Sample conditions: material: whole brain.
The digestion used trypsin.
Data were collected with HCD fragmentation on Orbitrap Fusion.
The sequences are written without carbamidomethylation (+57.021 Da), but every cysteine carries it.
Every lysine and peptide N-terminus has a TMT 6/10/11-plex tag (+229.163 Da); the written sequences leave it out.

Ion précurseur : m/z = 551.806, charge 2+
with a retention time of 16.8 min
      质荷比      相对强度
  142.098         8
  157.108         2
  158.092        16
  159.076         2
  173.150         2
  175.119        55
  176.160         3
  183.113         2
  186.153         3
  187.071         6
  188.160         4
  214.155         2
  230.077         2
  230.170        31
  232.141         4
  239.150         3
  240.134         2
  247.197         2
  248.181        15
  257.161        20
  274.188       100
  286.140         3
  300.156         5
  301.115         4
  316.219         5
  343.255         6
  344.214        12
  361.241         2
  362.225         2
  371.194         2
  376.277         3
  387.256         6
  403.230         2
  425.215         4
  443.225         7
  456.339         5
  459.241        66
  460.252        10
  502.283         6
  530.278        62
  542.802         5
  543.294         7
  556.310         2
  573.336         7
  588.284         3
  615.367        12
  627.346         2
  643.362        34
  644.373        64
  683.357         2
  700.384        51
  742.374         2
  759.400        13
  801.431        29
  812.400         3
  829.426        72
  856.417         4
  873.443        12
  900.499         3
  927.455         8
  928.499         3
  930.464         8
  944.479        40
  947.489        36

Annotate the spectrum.
y1 175.12, y2 274.19, y3 403.23, y4 460.25, y5 573.34, y6 644.37, y7 759.40, b1 344.21, b2 459.24, b3 530.28, b4 643.36, b5 700.38, b6 829.43, b7 928.50, y1-H2O 157.11, y1-NH3 158.09, y2-NH3 257.16, y4-NH3 443.23, y5-NH3 556.31, y6-NH3 627.35, y7-NH3 742.37, b5-NH3 683.36, b6-NH3 812.40, a1 316.22, a3 502.28, a4 615.37, a6 801.43, a7 900.50, precursor-H2O 2+ 542.80, precursor-NH3 2+ 543.29, int. DA-CO 159.08, int. DA 187.07, int. GEV 286.14, int. DAI 300.16, int. AIGE 371.19, intact tag 230.17

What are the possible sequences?
NDAIGEVR (prob. 0.99)

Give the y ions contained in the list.
y1, y2, y3, y4, y5, y6 and y7.

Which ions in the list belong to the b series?
b1, b2, b3, b4, b5, b6 and b7.

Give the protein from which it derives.
Synaptotagmin-5 (Syt5, P47861), residues 204 to 211.

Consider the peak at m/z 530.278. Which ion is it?
m/z 530.278 represents b3, namely the first 3 residues (NDA), charge 1+.